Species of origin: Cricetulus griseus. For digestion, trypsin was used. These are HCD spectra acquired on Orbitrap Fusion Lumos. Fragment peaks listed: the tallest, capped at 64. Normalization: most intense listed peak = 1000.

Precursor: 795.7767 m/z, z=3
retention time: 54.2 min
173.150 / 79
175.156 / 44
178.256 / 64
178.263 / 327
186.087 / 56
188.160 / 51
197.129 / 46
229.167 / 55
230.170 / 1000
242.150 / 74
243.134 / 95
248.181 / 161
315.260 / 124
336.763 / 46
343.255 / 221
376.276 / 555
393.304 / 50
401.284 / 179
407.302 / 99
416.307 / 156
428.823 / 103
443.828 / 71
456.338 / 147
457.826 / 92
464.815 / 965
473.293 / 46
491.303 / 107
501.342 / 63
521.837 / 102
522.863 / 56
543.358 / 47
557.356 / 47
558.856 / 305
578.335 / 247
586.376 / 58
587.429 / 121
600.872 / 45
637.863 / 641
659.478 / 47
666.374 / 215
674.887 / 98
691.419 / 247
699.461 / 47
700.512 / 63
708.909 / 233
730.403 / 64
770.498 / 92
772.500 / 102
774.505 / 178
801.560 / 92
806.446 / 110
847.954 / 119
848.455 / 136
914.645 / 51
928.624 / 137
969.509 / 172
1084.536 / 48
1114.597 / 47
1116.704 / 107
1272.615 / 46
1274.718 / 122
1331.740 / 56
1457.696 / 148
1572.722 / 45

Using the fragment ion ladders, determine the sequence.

The precursor's neutral mass is 2384.308 Da, given m/z 795.7767 and charge 3+.

y series, read from the C-terminus, starting from water plus a proton (19.018):
y1 376.276: +357.258 = K(+229.16)
y2 491.303: +115.027 = D
y3 578.335: +87.032 = S
y4 691.419: +113.084 = L/I
y5 806.446: +115.027 = D
y6 969.509: +163.063 = Y
y7 1084.536: +115.027 = D
y9 1272.615: +188.079 = a mass that would fit G + M, or S + T
y11 1457.696: +185.081 = a mass that would fit A + N, or G + Q
y12 1572.722: +115.026 = maybe D
From: last y ion; to: whole peptide (MH+); difference: 812.59 = a gap of unknown composition

b ions in order from the N-terminus, measured from a proton (1.007):
b1 343.255: +342.248 = L/I with the terminal +229.16
b2 456.338: +113.083 = L/I
b4 928.624: +472.286 = a mass that would fit D + K(+229.16)

From b 456.338, y 1572.722 and the neutral mass: 357.26 = K(+229.16)

Combined: [TMT6plex]-LLK[TMT6plex][115.026 Da][185.081 Da][188.079 Da]DYDLSDK[TMT6plex]. These steps give only the mass of each gap. L stands for leucine or isoleucine, which have the same mass.

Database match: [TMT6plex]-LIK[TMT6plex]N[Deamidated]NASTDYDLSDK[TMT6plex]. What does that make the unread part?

115.026: N[Deamidated], 115.027 by calculation
185.081: NA, 185.080 by calculation
188.079: ST, 188.080 by calculation
Whole peptide: calculated 2384.304 Da, measured 2384.308.

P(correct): 0.99
Peak identities: 376.276: y1; 491.303: y2; 578.335: y3; 691.419: y4; 806.446: y5; 969.509: y6; 1084.536: y7; 1272.615: y9; 1457.696: y11; 1572.722: y12; 343.255: b1; 456.338: b2; 407.302: b3++; 928.624: b4; 464.815: b4++; 521.837: b5++; 557.356: b6++; 600.872: b7++; 708.909: b9++; 847.954: b11++; 473.293: y2-H2O; 315.260: a1; 186.087: internal-NA; 586.376: internal-IK[TMT6plex]N[Deamidated]; 230.170: whole tag; 848.455: b11++ iso1